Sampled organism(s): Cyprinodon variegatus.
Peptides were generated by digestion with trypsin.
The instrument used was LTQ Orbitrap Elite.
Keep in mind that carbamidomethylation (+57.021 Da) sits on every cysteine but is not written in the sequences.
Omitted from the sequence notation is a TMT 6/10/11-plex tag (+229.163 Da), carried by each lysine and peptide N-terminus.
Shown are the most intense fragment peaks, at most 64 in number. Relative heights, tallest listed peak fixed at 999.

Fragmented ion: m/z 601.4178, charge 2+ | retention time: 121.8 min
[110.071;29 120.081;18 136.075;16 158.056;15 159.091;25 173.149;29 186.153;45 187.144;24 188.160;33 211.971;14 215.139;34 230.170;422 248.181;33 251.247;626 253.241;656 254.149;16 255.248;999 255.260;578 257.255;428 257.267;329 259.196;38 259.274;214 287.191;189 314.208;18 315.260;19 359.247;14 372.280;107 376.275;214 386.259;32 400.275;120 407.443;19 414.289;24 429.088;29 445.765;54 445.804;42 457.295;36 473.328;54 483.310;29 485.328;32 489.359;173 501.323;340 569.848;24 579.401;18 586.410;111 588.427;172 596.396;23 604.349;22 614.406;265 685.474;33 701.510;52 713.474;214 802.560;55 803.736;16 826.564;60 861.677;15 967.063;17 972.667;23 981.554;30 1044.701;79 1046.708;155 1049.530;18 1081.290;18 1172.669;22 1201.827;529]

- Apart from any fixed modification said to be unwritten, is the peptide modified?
  No, none to report.

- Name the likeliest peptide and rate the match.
  GLTIVLK - near certain, 99%

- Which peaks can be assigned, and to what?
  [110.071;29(unknown) 120.081;18(unknown) 136.075;16(unknown) 158.056;15(unknown) 159.091;25(unknown) 173.149;29(unknown) 186.153;45(unknown) 187.144;24(unknown) 188.160;33(unknown) 211.971;14(unknown) 215.139;34(unknown) 230.170;422(cleaved tag) 248.181;33(unknown) 251.247;626(unknown) 253.241;656(unknown) 254.149;16(unknown) 255.248;999(unknown) 255.260;578(unknown) 257.255;428(unknown) 257.267;329(unknown) 259.196;38(a1) 259.274;214(unknown) 287.191;189(b1) 314.208;18(internal TIV) 315.260;19(unknown) 359.247;14(y1-NH3) 372.280;107(a2) 376.275;214(y1) 386.259;32(unknown) 400.275;120(b2) 407.443;19(unknown) 414.289;24(unknown) 429.088;29(unknown) 445.765;54(unknown) 445.804;42(unknown) 457.295;36(unknown) 473.328;54(a3) 483.310;29(b3-H2O) 485.328;32(unknown) 489.359;173(y2) 501.323;340(b3) 569.848;24(unknown) 579.401;18(unknown) 586.410;111(a4) 588.427;172(y3) 596.396;23(b4-H2O) 604.349;22(unknown) 614.406;265(b4) 685.474;33(unknown) 701.510;52(y4) 713.474;214(b5) 802.560;55(y5) 803.736;16(unknown) 826.564;60(b6) 861.677;15(unknown) 967.063;17(unknown) 972.667;23(unknown) 981.554;30(unknown) 1044.701;79(unknown) 1046.708;155(unknown) 1049.530;18(unknown) 1081.290;18(unknown) 1172.669;22(unknown) 1201.827;529(parent)]

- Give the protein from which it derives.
  Long-chain-fatty-acid--CoA ligase (A0A3Q2E8G2), residues 306 to 312.

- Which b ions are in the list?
  b1, b2, b3, b4, b5 and b6.

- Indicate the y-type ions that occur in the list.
  y1, y2, y3, y4 and y5.